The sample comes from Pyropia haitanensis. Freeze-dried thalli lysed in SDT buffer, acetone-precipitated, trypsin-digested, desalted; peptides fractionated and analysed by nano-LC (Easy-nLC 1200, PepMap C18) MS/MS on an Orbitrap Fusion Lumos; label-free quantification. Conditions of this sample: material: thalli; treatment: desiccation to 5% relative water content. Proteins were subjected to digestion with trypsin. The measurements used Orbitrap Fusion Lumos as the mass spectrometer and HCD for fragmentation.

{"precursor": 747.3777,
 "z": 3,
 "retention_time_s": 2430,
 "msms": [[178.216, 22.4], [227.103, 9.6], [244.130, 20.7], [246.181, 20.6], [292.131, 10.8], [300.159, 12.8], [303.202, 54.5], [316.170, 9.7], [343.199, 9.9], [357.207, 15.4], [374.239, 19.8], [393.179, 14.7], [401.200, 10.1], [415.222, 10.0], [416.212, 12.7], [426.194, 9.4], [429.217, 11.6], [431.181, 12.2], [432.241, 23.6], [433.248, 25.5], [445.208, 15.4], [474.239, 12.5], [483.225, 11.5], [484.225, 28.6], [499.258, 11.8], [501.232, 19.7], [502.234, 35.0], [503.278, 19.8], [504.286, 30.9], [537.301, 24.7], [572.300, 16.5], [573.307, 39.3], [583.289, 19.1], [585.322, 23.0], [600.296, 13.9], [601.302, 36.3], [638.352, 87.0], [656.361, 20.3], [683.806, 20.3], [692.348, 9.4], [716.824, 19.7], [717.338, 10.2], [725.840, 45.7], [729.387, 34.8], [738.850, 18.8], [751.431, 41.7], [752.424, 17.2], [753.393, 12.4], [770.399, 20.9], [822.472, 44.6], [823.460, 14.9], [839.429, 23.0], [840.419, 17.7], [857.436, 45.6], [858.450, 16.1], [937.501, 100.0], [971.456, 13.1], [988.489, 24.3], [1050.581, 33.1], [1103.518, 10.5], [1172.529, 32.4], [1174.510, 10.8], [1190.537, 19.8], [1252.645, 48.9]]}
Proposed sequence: KDVLEANSMN[Deamidated]SIDAITYQVK (confident)
PTMs: deamidation on N10; Calculated mass: 2239.1042 Da; Error: +3.1 ppm; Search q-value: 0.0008; Protein: Cytochrome c6 (petJ, M9PRP8); Residues: 58-77; Neutral mass: 2239.111 Da; Residues whose order the peaks leave open: K1-D2, L4-E5, V19-K20
Marked peaks:
ion	m/z
b2-NH3	227.103
b2	244.130
y2	246.181
YQ internal	292.131
b3	343.199
y3-NH3	357.207
y3	374.239
TYQ internal	393.179
DAIT internal	401.200
b8 2+	429.217
N[Deamidated]SID internal	431.181
y4	537.301
b5	585.322
y5	638.352
b6	656.361
y12 2+	692.348
y6	751.431
b7	770.399
y7	822.472
b8-H2O	839.429
b8-NH3	840.419
b8	857.436
y8	937.501
b9-NH3	971.456
b9	988.489
y9	1050.581
b10	1103.518
b11-H2O	1172.529
b11	1190.537
y11	1252.645